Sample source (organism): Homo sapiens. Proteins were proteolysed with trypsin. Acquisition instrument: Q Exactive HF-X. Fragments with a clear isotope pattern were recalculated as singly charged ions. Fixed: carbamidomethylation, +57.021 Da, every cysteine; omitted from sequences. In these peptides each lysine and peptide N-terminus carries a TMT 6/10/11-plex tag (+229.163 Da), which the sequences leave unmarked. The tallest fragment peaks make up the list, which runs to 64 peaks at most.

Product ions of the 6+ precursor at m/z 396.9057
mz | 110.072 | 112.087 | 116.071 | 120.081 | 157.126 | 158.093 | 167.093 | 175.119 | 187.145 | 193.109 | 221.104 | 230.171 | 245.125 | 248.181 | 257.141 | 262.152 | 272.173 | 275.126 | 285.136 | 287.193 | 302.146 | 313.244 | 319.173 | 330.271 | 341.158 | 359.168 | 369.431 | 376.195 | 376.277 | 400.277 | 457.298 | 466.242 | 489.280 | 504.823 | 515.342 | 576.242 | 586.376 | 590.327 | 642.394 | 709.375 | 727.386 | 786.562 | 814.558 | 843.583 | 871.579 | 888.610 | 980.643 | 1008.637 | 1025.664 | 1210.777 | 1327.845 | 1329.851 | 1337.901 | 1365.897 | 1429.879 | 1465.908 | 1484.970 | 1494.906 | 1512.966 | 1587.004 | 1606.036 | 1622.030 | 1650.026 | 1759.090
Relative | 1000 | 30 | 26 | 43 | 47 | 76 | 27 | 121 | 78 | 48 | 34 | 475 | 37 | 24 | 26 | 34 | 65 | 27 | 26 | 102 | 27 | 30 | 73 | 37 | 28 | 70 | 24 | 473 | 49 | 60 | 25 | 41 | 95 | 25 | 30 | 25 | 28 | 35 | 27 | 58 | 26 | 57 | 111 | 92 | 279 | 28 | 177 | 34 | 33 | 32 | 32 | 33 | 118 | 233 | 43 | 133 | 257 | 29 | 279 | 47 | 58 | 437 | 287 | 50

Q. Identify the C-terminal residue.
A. R, arginine.

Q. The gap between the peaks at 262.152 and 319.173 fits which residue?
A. Taking the difference yields 57.021, in agreement with glycine (G), residue mass 57.021.

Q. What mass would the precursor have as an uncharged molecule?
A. 2375.391 Da, obtained as 6 × (m/z − 1.00728).

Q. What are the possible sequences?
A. GLGKGHKFHHTIGGSR
How sure: 99%
Next best: n/a

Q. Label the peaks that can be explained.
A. {"110.072": "immonium H", "230.171": "cleaved tag", "376.195": "y4", "1622.030": "a9", "1650.026": "b9", "871.579": "b5", "1512.966": "b8", "1484.970": "a8", "1365.897": "b7", "980.643": "a6", "175.119": "y1", "1337.901": "a7", "814.558": "b4", "287.193": "b1", "489.280": "y5", "843.583": "a5", "158.093": "y1-NH3", "319.173": "y3", "359.168": "y4-NH3", "400.277": "b2", "709.375": "y7-H2O", "786.562": "a4", "120.081": "immonium F", "245.125": "y2-NH3", "590.327": "y6", "262.152": "y2", "1008.637": "b6", "112.087": "immonium R-NH3", "642.394": "HKF internal", "275.126": "HH internal", "302.146": "y3-NH3", "285.136": "FH internal", "257.141": "FH-CO internal", "727.386": "y7", "457.298": "b3", "504.823": "b6^2"}